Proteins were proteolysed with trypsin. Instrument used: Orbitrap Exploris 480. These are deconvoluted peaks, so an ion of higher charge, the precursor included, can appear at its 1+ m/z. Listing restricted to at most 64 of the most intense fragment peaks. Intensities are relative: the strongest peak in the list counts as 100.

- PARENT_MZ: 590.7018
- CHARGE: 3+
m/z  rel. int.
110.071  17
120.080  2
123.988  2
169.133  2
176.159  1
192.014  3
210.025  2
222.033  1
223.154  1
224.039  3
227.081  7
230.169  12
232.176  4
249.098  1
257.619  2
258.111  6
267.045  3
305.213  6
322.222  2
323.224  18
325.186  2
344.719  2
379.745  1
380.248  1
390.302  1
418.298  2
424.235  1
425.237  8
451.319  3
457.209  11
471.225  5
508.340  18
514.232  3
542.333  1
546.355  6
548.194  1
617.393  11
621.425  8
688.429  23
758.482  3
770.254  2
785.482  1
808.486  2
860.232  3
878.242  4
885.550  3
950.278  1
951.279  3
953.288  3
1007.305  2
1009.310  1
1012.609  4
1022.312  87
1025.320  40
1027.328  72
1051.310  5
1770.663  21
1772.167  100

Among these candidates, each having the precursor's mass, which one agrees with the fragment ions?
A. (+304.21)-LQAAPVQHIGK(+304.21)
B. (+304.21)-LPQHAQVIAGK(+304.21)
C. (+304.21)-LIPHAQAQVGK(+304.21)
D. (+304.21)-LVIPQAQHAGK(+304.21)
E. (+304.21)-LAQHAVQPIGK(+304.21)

A, i.e. (+304.21)-LQAAPVQHIGK(+304.21). Matched fragment ions of the b and y series: 11 for A, 3 for B, 3 for C, 3 for D and 5 for E.

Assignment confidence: near certain, 99%
Annotation: {"110.071": "immonium H", "305.213": "tag ion", "379.745": "y4(2+)", "390.302": "a1", "418.298": "b1", "451.319": "y1", "508.340": "y2", "546.355": "b2", "617.393": "b3", "621.425": "y3", "688.429": "b4", "758.482": "y4", "785.482": "b5", "885.550": "parent(2+)", "1012.609": "b7"}